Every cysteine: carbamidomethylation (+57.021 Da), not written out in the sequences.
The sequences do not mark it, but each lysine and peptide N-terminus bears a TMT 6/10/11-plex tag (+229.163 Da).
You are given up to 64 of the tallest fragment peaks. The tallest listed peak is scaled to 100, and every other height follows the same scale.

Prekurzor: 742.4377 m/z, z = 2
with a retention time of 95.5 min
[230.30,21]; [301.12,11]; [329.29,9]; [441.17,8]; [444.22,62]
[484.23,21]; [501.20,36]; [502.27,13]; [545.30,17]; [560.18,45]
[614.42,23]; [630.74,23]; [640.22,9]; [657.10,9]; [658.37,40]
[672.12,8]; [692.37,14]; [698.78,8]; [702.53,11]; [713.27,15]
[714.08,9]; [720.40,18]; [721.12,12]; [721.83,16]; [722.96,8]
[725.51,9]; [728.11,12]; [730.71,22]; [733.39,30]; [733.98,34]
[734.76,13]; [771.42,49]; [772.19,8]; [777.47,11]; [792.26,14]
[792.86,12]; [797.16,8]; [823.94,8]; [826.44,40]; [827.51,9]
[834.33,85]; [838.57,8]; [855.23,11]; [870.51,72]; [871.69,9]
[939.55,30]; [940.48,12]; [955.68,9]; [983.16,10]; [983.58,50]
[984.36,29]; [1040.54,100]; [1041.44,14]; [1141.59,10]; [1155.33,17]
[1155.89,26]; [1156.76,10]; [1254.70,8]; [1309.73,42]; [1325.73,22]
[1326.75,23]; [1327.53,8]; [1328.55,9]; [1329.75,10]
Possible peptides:
#1 VDTLIVIPNDR | high, 99%
PTMs: only the fixed ones | Chemical formula: C63[13C]4H115N16[15N]O20 | Cleavages seen: 8 of 10 | Observed mass: 1482.861 Da
Explained peaks: 501.20 [y4]; 614.42 [y5 +I]; 713.27 [y6 +V]; 826.44 [y7 +I]; 939.55 [y8 +L]; 1040.54 [y9 +T]; 329.29 [b1 +V]; 444.22 [b2 +D]; 545.30 [b3 +T]; 658.37 [b4 +L]; 771.42 [b5 +I]; 870.51 [b6 +V]; 983.58 [b7 +I]; 1309.73 [b10 +PND]; 484.23 [y4-NH3]; 301.12 [a1]; 733.39 [precursor-H2O++]; 502.27 [y4 13C]; 827.51 [y7 13C]; 871.69 [b6 13C]; 940.48 [y8 13C]; 1041.44 [y9 13C]

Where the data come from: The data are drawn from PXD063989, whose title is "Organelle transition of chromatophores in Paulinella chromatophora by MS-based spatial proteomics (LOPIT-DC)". The specimen is from Paulinella chromatophora. The proteins had been digested by trypsin. The spectra come from Orbitrap Fusion Lumos, and fragmentation was by CID. Expect fragment mass errors of up to 0.5 m/z.